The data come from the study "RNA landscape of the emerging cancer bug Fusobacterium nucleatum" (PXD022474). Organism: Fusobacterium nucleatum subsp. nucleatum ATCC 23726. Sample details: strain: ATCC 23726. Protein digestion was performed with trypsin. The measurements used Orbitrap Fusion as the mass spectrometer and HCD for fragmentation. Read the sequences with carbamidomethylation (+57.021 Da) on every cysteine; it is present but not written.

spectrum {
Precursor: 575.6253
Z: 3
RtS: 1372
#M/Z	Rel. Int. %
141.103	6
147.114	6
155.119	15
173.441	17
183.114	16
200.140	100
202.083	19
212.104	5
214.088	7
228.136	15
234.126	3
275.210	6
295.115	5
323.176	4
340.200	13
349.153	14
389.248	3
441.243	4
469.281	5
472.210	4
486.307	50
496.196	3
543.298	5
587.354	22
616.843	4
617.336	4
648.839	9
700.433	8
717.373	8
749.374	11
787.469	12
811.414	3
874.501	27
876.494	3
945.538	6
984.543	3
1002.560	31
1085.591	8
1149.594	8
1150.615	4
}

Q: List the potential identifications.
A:
  NISNFM[+15.9949]GASSITPNKK (confidence 99%)

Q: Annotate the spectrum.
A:
y1 147.11
y2 275.21
y3 389.25
y4 486.31
y5 587.35
y6 700.43
y7 787.47
y8 874.50
y9 945.54
y10 1002.56
y11 1149.59
y12^2 648.84
y14^2 749.37
b2 228.14
y4-NH3 469.28
y10-H2O 984.54
y11-CH4SO 1085.59
y14-CH4SO^2 717.37
a2 200.14
internal SN 202.08
internal PN 212.10
internal PNK 340.20
internal SNF 349.15

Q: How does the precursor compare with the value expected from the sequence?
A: Computed m/z 575.6260, giving -1.3 ppm error.